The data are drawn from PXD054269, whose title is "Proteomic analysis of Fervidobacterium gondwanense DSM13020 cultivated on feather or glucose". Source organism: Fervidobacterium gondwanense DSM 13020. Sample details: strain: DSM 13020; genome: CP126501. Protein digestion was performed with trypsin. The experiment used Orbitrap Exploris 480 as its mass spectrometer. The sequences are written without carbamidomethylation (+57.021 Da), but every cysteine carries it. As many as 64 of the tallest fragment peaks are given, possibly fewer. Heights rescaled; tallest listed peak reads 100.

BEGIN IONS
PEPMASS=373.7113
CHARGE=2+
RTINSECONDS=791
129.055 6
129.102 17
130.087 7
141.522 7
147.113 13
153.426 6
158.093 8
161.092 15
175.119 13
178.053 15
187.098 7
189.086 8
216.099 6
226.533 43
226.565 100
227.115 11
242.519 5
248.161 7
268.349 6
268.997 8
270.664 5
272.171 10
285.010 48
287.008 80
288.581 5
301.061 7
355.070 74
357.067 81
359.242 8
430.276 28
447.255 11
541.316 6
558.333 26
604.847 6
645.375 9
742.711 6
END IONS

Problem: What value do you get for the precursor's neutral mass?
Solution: 745.408 Da; that is (m/z − 1.00728) times 2.

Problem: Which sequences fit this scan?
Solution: TSQAAIR
Conf.: 0.98

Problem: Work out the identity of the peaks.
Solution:
158.093	y1-NH3
161.092	a2
175.119	y1
189.086	b2
359.242	y3
430.276	y4
541.316	y5-NH3
558.333	y5
645.375	y6

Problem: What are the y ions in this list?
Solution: y1, y3, y4, y5 and y6.

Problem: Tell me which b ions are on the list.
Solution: b2.

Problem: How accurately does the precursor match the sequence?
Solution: A theoretical m/z of 373.7114 puts the error at -0.3 ppm.

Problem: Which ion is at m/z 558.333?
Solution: At m/z 558.333 the ion is y5, which denotes the last 5 residues (QAAIR), charge 1+.